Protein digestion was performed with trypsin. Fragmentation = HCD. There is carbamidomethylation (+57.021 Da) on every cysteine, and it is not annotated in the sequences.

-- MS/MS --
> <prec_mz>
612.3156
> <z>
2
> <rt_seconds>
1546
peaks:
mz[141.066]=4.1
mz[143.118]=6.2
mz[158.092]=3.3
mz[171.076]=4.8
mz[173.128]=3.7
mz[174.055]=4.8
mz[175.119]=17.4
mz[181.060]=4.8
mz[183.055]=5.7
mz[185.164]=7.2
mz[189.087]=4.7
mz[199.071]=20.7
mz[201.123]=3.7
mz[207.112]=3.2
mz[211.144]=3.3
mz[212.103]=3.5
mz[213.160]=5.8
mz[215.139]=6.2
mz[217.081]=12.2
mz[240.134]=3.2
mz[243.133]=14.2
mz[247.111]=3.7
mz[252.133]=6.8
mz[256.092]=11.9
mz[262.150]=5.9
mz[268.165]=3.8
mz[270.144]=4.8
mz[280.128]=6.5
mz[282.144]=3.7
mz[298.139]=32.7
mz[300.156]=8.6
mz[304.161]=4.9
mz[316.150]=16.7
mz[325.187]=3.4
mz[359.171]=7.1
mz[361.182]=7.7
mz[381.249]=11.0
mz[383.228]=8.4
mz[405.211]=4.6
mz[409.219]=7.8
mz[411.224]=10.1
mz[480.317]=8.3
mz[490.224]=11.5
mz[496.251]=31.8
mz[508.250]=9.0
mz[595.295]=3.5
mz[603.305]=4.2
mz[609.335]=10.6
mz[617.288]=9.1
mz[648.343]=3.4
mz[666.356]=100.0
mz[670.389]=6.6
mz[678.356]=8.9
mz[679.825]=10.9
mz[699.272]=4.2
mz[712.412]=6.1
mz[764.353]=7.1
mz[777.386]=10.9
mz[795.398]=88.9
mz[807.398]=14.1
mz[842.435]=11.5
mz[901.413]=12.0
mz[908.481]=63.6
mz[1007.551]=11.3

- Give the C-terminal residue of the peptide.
  Residue: arginine (R).

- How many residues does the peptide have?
  The peptide has 11 residues.

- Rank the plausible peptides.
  {"Q(deam)SVLEGLSFSR": "high, 99%"}

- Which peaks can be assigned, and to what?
  175.12	y1
262.15	y2
409.22	y3
496.25	y4
609.34	y5
666.36	y6
795.40	y7
908.48	y8
1007.55	y9
217.08	b2
316.15	b3
158.09	y1-NH3
648.34	y6-H2O
777.39	y7-H2O
199.07	b2-H2O
298.14	b3-H2O
411.22	b4-H2O
189.09	a2
603.31	p-H2O++
173.13	int(LS-CO)
185.16	int(VL-CO)
201.12	int(LS)
213.16	int(VL)
215.14	int(LE-CO)
243.13	int(LE)
282.14	int(LEG-H2O)
300.16	int(LEG)
405.21	int(GLSF)

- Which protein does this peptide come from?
  Constitutive coactivator of PPAR-gamma-like protein 1 (FAM120A, Q9NZB2), residues 840 to 850.